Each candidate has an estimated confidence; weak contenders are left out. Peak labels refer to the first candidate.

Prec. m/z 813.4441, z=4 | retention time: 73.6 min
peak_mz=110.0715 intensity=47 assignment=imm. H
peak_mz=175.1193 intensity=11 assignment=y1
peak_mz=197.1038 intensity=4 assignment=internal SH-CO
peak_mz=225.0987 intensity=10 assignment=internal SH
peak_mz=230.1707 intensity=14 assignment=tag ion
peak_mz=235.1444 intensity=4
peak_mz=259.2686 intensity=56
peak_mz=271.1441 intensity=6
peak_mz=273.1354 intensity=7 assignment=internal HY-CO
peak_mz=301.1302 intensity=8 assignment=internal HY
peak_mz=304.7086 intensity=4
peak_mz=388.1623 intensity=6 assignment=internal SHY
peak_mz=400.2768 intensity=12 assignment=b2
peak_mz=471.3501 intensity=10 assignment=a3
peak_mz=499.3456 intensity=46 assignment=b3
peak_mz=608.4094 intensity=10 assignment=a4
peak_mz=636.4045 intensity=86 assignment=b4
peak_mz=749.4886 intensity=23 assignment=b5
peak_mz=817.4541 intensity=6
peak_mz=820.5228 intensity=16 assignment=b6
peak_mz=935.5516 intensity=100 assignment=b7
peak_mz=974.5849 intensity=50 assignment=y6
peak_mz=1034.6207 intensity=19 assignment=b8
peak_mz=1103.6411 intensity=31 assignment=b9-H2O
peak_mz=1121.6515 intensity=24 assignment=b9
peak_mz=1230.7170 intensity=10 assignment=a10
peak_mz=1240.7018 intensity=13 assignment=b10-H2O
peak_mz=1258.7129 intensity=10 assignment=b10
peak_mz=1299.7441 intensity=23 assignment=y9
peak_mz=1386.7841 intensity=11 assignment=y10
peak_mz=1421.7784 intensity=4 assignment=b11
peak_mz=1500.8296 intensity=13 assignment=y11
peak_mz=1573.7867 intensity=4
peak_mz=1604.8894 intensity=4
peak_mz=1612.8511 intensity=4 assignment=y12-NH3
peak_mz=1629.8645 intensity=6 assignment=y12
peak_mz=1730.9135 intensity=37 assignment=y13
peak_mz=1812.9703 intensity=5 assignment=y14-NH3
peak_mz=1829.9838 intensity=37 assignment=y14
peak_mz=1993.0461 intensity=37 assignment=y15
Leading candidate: [+229.1629]-LGVHIADVSHYVTENSPIDK[+229.1629]EALER
P(correct): 99%
Mods: a TMT 6/10/11-plex tag on the N-terminus and a TMT 6/10/11-plex tag on K20 | Precursor error: +2.3 ppm | Intensity explained: 90% | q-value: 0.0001 | Organism: Bacillus subtilis | Neutral mass: 3249.747 Da

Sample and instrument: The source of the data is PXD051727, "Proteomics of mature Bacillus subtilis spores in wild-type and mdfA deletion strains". Material from Bacillus subtilis PY79 was analysed. Conditions of this sample: strain: PY79; material: mature spores; extract: high pH reversed-phase peptide fraction; fraction: 4. The proteins had been digested by trypsin. Data were collected on Orbitrap Fusion.